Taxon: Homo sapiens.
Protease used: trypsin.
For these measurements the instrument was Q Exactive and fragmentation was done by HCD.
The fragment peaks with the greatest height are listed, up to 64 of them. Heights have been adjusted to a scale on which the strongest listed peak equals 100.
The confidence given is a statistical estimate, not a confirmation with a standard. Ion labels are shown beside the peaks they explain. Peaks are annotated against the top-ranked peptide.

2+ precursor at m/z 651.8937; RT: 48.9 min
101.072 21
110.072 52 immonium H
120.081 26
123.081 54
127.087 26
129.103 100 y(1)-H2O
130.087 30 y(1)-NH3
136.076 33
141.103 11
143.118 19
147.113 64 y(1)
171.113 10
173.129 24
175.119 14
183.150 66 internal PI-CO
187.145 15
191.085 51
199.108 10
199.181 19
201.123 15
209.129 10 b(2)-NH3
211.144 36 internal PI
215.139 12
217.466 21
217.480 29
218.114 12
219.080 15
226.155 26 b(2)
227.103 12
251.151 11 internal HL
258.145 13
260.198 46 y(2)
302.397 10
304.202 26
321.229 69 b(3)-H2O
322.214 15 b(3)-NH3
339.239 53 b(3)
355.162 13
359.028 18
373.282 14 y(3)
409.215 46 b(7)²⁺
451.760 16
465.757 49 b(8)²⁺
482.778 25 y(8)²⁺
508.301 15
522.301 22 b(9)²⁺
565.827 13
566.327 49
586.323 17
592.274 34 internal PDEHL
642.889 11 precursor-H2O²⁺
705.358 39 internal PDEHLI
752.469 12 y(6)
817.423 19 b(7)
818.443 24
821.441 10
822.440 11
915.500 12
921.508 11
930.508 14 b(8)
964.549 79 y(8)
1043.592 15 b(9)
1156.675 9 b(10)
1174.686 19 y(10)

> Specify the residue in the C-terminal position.
That is lysine (K).

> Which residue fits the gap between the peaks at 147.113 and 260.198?
Gap of 113.085 observed, consistent with residue mass 113.084 for leucine or isoleucine (L/I).

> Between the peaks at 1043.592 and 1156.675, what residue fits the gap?
A difference of 113.083 is observed; it matches leucine or isoleucine (L/I), residue mass 113.084.

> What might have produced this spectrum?
KPIPDEHLILK
How sure: firm, 99%

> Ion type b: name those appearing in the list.
b2, b3, b7, b8, b9 and b10.

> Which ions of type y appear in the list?
y1, y2, y3, y6, y8 and y10.

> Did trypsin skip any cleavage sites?
None present.